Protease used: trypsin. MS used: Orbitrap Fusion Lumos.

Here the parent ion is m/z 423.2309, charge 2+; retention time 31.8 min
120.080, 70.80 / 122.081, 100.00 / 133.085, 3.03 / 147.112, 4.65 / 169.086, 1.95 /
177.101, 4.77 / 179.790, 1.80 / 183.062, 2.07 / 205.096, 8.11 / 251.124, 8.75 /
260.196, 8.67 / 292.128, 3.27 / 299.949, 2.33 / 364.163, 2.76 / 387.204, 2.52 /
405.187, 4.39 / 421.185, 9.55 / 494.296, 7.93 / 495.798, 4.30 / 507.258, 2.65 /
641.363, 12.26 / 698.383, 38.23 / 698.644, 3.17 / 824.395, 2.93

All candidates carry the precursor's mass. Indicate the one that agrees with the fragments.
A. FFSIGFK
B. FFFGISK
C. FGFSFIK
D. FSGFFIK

FGFSFIK, candidate C.

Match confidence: firm
Matched peaks:
| m/z | ion |
|---|---|
| 147.112 | y1 |
| 260.196 | y2 |
| 494.296 | y4 |
| 641.363 | y5 |
| 698.383 | y6 |
| 205.096 | b2 |
| 421.185 | b4-H2O |
| 177.101 | a2 |
| 292.128 | GFS internal |
| 120.080 | F immonium |